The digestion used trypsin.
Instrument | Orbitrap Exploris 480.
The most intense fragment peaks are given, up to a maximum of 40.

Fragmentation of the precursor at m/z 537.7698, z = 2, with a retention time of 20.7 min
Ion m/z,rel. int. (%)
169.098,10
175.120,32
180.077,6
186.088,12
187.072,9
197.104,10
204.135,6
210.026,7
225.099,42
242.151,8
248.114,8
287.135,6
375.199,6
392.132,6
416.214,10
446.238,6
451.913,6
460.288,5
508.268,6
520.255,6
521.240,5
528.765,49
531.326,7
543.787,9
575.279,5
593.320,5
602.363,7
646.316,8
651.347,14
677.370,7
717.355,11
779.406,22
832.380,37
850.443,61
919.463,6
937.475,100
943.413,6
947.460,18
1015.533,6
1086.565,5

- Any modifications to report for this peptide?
  No modifications to list.

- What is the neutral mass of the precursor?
  1073.525 Da, obtained as 2 × (m/z − 1.00728).

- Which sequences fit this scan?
  1. HSAQLYAER (confidence 0.99)

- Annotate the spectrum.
  175.120: y1
197.104: a2
225.099: b2
242.151: internal QL
287.135: y2-NH3
375.199: y3
520.255: b5-NH3
521.240: y4-NH3
528.765: parent-H2O^2
651.347: y5
779.406: y6
850.443: y7
919.463: y8-H2O
937.475: y8

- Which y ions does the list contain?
  y1, y3, y5, y6, y7 and y8.

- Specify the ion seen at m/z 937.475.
  m/z 937.475 is y8: the last 8 residues (SAQLYAER), charge 1+.

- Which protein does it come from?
  2-oxoglutarate dehydrogenase, mitochondrial (CHLRE_12g537200v5, A0A2K3D581), residues 532 to 540.